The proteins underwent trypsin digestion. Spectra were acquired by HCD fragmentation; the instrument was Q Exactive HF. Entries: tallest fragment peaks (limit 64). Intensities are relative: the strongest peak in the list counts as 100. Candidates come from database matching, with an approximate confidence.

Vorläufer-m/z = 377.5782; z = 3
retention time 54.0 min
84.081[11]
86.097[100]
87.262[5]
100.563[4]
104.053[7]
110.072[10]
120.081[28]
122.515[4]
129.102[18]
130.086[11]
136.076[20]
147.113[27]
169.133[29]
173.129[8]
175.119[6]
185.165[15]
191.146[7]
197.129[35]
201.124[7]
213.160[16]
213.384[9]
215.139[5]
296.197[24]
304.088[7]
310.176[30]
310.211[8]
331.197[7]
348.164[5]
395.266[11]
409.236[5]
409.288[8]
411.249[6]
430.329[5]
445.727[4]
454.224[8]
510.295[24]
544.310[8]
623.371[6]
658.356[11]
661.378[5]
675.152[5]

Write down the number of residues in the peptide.
It has 10 residues.

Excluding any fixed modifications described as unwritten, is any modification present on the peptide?
No, nothing to report.

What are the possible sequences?
VLPVVITVYK
Estimated probability: 0.99
Close rivals: n/a

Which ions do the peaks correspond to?
84.081 = K-17 immonium | 86.097 = L/I immonium | 129.102 = y1-18 | 130.086 = y1-17 | 136.076 = Y immonium | 147.113 = y1 | 169.133 = internal PV-28 | 173.129 = internal TV-28 | 185.165 = a2 | 197.129 = internal PV | 201.124 = internal TV | 213.160 = b2 | 215.139 = internal IT | 296.197 = internal PVV | 310.176 = y2 | 310.211 = b3 | 409.288 = b4 | 510.295 = y4 | 623.371 = y5

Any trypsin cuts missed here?
Missed sites: 0.